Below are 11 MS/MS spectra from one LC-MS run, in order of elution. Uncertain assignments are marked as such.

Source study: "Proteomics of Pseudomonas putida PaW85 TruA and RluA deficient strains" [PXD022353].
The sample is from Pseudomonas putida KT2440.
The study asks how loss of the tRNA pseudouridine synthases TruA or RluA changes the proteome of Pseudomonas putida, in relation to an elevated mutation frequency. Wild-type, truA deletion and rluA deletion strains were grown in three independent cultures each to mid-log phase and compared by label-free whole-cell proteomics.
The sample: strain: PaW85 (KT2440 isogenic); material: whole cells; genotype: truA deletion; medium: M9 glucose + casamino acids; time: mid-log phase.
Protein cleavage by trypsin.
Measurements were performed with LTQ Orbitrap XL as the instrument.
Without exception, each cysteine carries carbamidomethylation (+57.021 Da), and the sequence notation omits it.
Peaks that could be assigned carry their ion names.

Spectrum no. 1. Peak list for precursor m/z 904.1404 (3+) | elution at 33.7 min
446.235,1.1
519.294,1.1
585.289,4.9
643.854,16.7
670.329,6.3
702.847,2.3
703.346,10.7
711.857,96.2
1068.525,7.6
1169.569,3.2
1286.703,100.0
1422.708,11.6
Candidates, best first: no peptide assigned

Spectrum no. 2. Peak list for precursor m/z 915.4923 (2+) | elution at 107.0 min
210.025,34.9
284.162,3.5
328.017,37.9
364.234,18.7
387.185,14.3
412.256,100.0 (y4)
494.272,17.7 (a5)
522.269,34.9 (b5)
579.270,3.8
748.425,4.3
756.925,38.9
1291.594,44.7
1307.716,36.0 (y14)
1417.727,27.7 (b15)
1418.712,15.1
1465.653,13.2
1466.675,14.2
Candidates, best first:
1) AAIEHPVQAMVAGAAPPAK selected as M+1	low, 60%
2) something unlisted	low, 40%

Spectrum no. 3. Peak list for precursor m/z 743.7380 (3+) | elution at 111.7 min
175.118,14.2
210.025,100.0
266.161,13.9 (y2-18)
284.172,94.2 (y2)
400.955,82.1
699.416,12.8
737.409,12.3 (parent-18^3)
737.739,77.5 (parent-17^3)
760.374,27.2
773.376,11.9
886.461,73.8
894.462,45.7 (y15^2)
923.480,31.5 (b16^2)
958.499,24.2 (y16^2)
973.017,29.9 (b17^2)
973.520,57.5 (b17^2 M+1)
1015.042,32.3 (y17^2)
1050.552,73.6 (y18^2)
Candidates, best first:
1) KALQYVVDNDRESLTLVHK selected as M+1	moderate, 75%
2) KALQYVVDNDRESLTIVHK selected as M+1	very low, 10%

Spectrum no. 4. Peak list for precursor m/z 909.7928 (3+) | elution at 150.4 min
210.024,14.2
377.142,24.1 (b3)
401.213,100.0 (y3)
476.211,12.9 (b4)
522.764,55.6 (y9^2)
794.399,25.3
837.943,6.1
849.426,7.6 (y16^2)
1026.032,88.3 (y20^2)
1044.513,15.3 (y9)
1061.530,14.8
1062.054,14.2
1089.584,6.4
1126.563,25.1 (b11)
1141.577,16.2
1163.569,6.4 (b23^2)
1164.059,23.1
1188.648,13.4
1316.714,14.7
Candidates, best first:
1) DFNVEAPGKAPILGSADPAFRGDPER selected as M+1	high, 90%
Intensity explained: 69% | Bond coverage: 7 of 25 | Protein match: Peroxiredoxin (PP_2938, Q88IR1) | Location: 100-125 | Taxon: Pseudomonas putida

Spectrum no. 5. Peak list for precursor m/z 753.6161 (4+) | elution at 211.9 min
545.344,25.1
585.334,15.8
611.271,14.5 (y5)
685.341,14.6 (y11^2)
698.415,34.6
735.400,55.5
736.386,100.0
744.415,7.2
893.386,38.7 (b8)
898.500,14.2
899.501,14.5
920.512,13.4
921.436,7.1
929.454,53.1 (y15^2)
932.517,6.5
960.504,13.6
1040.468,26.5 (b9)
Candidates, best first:
1) KGDYDSINFINNFLHQIKHDGTYDR selected as M+1	low, 40%
2) KGDYDSLNFINNFLHQIKHDGTYDR selected as M+1	very low, 15%
3) something unlisted	low, 45%

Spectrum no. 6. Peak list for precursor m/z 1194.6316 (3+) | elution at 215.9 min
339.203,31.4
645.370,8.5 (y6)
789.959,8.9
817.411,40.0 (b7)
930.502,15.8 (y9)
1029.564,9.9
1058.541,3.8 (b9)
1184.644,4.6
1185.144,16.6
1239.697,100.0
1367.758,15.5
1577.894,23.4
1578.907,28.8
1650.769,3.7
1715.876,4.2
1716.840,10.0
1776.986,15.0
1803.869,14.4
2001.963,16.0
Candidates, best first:
1) QFREGAQQIGLVLMDSPTPIQPIMIGDSAQALR selected as M+1	low, 50%
2) QFREGAVQIGLQLM(ox)DSPTPIQPILIGDSAQALR selected as M+3	very low, 5%
3) something unlisted	low, 45%

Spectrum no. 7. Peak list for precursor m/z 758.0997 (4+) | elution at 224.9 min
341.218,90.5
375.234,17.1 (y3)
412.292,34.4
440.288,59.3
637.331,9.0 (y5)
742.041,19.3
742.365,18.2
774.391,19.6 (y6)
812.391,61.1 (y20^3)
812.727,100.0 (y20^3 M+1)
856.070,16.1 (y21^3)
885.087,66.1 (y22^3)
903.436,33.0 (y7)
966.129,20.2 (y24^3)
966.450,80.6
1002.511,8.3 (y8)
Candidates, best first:
1) MGWSMPDEREKFSLAEMVEHFDLSR selected as M+2	high, 90%
Intensity explained: 54% | Bond coverage: 9 of 24 | Protein match: Glutamate--tRNA ligase (gltX, Q88LF6) | Location: 281-305 | Taxon: Pseudomonas putida

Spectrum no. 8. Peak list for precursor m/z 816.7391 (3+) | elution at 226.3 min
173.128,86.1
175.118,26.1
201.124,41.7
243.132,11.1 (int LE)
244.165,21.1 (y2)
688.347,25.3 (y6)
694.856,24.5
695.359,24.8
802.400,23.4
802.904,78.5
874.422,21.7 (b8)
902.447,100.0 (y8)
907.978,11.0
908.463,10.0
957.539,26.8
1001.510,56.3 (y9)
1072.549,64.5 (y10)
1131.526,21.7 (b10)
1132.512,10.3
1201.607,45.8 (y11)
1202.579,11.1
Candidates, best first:
1) QGFAGWQVEQLEAVDVIEDSPK selected as M+3	high, 90%
Intensity explained: 50% | Bond coverage: 8 of 21 | Protein match: Thiopurine S-methyltransferase (tpm, Q88LQ9) | Location: 177-198 | Taxon: Pseudomonas putida

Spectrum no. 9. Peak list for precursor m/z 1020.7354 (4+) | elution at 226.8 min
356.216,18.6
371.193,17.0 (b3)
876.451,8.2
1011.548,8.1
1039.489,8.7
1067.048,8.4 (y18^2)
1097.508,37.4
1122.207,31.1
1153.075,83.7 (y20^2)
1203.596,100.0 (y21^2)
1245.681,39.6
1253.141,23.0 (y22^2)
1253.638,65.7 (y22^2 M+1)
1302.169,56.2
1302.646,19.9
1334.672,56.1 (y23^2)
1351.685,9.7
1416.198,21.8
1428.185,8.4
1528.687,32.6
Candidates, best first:
1) IEQFDCAVFNGEYVTGDIDEAYLDRIEQARNDLAK selected as M+2	low, 50%
2) IEQFDCAVFN(deam)GEYVTGDIDEAYLDRIEQARNDLAK selected as M+1	very low, 10%
3) something unlisted	low, 40%

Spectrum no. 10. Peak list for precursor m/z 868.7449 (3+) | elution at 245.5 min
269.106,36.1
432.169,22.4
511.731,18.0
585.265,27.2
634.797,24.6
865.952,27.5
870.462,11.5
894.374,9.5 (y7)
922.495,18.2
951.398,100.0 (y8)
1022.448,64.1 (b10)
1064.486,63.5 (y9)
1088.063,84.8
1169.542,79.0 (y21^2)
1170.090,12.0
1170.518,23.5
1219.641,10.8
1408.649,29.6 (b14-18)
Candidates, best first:
1) APPANDQQAEFVASILGDTEDTWK selected as M+1	very low, 35%
2) APPANDEQAQFVASILGDTEDTWK selected as M+1	very low, 25%
3) something unlisted	low, 40%

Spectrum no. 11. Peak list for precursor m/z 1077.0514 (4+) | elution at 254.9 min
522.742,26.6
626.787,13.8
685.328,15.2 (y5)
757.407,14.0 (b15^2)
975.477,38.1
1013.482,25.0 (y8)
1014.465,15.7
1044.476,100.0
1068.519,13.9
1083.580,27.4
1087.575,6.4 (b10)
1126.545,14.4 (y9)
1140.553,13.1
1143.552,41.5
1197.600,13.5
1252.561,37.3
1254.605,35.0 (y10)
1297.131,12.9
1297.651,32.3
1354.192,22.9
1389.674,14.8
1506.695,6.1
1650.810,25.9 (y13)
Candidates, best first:
1) LNTTLKTESVVAGQAPQVDEELVETPWLQIDNVFYEAR selected as M+2	low, 60%
2) something unlisted	low, 40%